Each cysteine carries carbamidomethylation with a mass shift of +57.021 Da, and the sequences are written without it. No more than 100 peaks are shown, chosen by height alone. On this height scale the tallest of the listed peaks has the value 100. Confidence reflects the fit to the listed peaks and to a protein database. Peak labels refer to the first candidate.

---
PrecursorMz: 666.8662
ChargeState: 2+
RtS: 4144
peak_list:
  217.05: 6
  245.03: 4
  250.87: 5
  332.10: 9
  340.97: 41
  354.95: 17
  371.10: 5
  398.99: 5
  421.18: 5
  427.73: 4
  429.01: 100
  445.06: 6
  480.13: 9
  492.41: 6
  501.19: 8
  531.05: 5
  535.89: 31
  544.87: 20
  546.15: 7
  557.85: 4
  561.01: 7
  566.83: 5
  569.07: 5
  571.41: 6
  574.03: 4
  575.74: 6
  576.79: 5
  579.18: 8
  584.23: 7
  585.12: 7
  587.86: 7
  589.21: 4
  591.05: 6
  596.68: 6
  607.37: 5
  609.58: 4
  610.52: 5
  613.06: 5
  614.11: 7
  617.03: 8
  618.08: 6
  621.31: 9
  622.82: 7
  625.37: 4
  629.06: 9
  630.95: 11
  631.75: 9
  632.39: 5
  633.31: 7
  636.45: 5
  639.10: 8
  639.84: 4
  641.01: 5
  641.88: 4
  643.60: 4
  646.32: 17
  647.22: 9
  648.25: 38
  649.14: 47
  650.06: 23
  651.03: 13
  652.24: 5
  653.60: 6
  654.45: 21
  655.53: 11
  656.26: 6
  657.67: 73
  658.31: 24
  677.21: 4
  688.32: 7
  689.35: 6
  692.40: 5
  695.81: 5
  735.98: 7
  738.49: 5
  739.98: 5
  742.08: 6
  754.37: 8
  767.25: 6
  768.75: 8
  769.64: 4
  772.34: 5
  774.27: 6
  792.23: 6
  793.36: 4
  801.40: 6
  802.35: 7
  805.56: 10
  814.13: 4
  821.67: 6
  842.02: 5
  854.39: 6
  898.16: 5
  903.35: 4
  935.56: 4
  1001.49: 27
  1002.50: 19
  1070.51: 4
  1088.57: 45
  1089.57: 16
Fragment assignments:
| m/z | ion |
|---|---|
| 480.13 | y4 |
| 579.18 | y5 +V |
| 805.56 | y7 +LL |
| 1001.49 | y9 +PV |
| 1088.57 | y10 +S |
| 544.87 | y10(2+) |
| 245.03 | b2 +IM |
| 332.10 | b3 +S |
| 429.01 | b4 +P |
| 754.37 | b7 +VLL |
| 1070.51 | y10-H2O |
| 535.89 | y10-H2O(2+) |
| 657.67 | parent-H2O(2+) |
| 1002.50 | y9 13C |
| 1089.57 | y10 13C |
Peptide call: IMSPVLLVDMSK
Confidence: 98%
Could also be: -
Mods: none
Intensity explained: 36%
Bonds covered: 6 of 11
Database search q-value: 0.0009

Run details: Protease for the digest: trypsin. MS/MS fragmentation: CID. The fragment scans are low resolution (about ±0.5 m/z).